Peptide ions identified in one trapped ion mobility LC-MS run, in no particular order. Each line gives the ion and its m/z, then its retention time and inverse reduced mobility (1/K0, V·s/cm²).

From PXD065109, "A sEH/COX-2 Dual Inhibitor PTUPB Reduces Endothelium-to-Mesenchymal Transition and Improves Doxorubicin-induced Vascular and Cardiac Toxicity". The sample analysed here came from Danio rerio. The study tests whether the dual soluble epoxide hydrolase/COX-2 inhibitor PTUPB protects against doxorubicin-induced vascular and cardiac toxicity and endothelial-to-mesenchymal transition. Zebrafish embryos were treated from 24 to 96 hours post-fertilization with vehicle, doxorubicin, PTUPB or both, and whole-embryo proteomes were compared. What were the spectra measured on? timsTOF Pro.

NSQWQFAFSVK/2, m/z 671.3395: 66.9 min, 1/K0 0.934
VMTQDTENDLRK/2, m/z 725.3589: 22.1 min, 1/K0 0.979
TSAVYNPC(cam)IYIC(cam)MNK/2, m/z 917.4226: 58.7 min, 1/K0 1.072
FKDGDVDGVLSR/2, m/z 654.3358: 62.9 min, 1/K0 0.938
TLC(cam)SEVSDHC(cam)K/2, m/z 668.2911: 22.0 min, 1/K0 0.931
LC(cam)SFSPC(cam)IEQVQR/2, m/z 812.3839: 55.3 min, 1/K0 1.019
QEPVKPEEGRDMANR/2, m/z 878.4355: 20.6 min, 1/K0 1.040
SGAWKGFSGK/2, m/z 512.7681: 64.1 min, 1/K0 0.811
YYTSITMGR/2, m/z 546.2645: 53.2 min, 1/K0 0.849
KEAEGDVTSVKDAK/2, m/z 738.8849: 18.7 min, 1/K0 0.979
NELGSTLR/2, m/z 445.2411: 24.9 min, 1/K0 0.774
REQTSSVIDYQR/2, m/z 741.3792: 24.5 min, 1/K0 0.951
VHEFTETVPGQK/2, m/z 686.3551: 26.1 min, 1/K0 0.933
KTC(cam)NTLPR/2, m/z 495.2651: 18.1 min, 1/K0 0.791
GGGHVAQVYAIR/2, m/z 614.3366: 27.0 min, 1/K0 0.900
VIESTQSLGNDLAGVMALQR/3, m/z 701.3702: 66.5 min, 1/K0 0.942
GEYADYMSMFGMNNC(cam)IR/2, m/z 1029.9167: 67.3 min, 1/K0 1.136
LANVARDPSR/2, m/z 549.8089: 19.8 min, 1/K0 0.855
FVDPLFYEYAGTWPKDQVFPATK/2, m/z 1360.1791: 68.2 min, 1/K0 1.364
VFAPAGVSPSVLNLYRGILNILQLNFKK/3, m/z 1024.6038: 69.8 min, 1/K0 1.229
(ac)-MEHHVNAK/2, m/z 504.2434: 18.0 min, 1/K0 0.816
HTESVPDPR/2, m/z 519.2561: 20.0 min, 1/K0 0.810
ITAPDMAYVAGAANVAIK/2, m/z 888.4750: 62.7 min, 1/K0 1.091
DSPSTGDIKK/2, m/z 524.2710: 18.0 min, 1/K0 0.808
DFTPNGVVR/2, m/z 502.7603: 48.1 min, 1/K0 0.775
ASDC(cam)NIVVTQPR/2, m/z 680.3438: 27.3 min, 1/K0 0.946
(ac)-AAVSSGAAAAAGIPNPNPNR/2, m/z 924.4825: 39.5 min, 1/K0 1.186
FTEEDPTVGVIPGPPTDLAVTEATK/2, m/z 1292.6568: 62.9 min, 1/K0 1.306
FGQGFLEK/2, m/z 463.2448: 34.3 min, 1/K0 0.783
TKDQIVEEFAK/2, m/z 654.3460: 64.6 min, 1/K0 0.935
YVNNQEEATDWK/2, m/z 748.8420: 26.5 min, 1/K0 0.971
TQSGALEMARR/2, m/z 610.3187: 22.8 min, 1/K0 0.915
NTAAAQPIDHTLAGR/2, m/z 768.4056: 26.5 min, 1/K0 1.029
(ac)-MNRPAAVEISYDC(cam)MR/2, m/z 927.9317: 57.3 min, 1/K0 1.095
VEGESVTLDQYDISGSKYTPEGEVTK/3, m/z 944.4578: 61.2 min, 1/K0 0.971
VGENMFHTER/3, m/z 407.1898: 26.5 min, 1/K0 0.723
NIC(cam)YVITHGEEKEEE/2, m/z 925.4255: 64.3 min, 1/K0 1.104
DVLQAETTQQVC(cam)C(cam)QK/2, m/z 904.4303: 40.7 min, 1/K0 1.046
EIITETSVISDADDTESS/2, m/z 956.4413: 41.6 min, 1/K0 1.095
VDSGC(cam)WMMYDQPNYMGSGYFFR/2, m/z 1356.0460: 67.4 min, 1/K0 1.270
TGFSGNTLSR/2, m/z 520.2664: 25.4 min, 1/K0 0.810
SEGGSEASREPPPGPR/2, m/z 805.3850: 19.3 min, 1/K0 1.012